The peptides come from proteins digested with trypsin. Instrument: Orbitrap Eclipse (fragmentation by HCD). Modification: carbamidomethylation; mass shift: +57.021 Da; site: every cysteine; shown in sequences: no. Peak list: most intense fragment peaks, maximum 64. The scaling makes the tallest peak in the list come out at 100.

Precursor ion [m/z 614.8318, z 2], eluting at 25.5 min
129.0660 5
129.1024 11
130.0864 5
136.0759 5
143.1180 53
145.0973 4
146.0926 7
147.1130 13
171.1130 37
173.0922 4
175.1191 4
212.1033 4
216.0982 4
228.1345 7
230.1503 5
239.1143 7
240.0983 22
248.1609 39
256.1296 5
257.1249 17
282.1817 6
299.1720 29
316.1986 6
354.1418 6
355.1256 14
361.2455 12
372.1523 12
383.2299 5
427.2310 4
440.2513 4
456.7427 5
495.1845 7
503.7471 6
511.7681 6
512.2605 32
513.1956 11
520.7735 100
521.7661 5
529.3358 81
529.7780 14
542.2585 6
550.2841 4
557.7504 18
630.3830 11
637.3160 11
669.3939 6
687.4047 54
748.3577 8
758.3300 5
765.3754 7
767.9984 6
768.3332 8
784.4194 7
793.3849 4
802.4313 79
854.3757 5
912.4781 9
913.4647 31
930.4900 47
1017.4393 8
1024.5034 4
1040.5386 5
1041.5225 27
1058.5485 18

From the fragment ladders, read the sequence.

The neutral mass calculated from the precursor m/z 614.8318 and charge 2+ is 1227.649 Da.

Beginning at water plus a proton (19.018), read the y ions from the C-terminus:
y1 147.1130: +128.0952 = K
y2 248.1609: +101.0479 = T
y3 361.2455: +113.0846 = L/I
y5 529.3358: +168.0903 = possibly A + P (order not shown)
y6 630.3830: +101.0472 = T
y7 687.4047: +57.0217 = G
y8 802.4313: +115.0266 = a gap consistent with D
y9 930.4900: +128.0587 = Q
y10 1058.5485: +128.0585 = Q
End of the y ladder to MH+: 170.11 = possibly A + V, or G + L/I (order not shown)

b series | from N-terminus | start H+ (1.007):
b2 171.1130: +170.1057 = possibly A + V, or G + L/I (order not shown)
b3 299.1720: +128.0590 = Q
b4 427.2310: +128.0590 = Q
b5 542.2585: +115.0275 = a gap consistent with D

From these steps alone: [170.1057]QQ[115.0275]GT[168.0903]LTK. Each L may be isoleucine.

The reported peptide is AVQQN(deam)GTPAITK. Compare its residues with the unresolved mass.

- AV: calculated 170.106, observed 170.1057
- N(deam): calculated 115.027, observed 115.0275
- PA: calculated 168.090, observed 168.0903
Its calculated mass is 1227.646 Da, and the precursor gives 1227.649.

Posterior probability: 99%
Interpreted peaks: {"520.7735": "y10-H2O++", "529.3358": "y5", "802.4313": "y8", "687.4047": "y7", "143.1180": "a2", "930.4900": "y9", "248.1609": "y2", "171.1130": "b2", "913.4647": "y9-NH3", "299.1720": "b3", "1041.5225": "y10-NH3", "1058.5485": "y10", "257.1249": "int(QQ)", "529.7780": "y10++", "147.1130": "y1", "361.2455": "y3", "372.1523": "int(QQN(deam))", "129.1024": "y1-H2O", "630.3830": "y6", "912.4781": "y9-H2O", "228.1345": "int(VQ)", "784.4194": "y8-H2O", "282.1817": "int(PAI)", "669.3939": "y7-H2O", "542.2585": "b5", "383.2299": "int(TPAI)", "1040.5386": "y10-H2O", "456.7427": "y9-H2O++", "256.1296": "int(GTP)", "230.1503": "y2-H2O", "130.0864": "y1-NH3", "427.2310": "b4"}